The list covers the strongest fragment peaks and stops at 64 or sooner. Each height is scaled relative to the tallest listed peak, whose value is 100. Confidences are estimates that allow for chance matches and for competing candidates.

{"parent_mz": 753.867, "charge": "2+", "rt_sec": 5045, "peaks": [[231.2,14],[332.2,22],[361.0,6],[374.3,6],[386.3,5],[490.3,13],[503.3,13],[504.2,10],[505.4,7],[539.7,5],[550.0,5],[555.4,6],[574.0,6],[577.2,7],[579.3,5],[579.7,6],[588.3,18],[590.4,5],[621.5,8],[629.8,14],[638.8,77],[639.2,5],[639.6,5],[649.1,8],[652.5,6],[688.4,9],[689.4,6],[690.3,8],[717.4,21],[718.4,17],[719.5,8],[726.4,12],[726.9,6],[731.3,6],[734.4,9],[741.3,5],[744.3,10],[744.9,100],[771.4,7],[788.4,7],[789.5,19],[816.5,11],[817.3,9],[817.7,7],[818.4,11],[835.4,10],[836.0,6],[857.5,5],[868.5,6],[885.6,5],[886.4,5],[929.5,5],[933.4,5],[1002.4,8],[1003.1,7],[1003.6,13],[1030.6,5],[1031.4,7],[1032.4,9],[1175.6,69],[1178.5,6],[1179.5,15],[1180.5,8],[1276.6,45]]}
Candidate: TETPNETLMELTK 99%
Modifications: none | Monoisotopic mass: 1505.7283 Da | Matched intensity: 54% | Cleavages seen: 6 of 12 | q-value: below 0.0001 | Protein match: protein-serine/threonine phosphatase (AB1Y20_009579, A0AB34K651) | Residues: 666-678 | Order not fixed by the main ion series: T1-E2, P4-E6, E10-K13
Labelled peaks:
744.9	prec-H2O^2
638.8	y11^2
1175.6	y10
1276.6	y11
332.2	b3
717.4	y6-NH3
588.3	y10^2
629.8	y11-H2O^2
231.2	b2 or y2-NH3
490.3	y4
818.4	y7-NH3
835.4	y7
734.4	y6
868.5	b8-H2O
886.4	b8

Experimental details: The analysed material came from Prymnesium parvum. The sample: strain: 12B1; material: lyophilized cell pellet; extract: tryptic peptides (urea/SDS lysate). Protease for the digest: trypsin. Spectra were acquired by CID fragmentation; the instrument was Orbitrap Fusion. Fragments were measured at unit resolution, so match them within 0.5 m/z.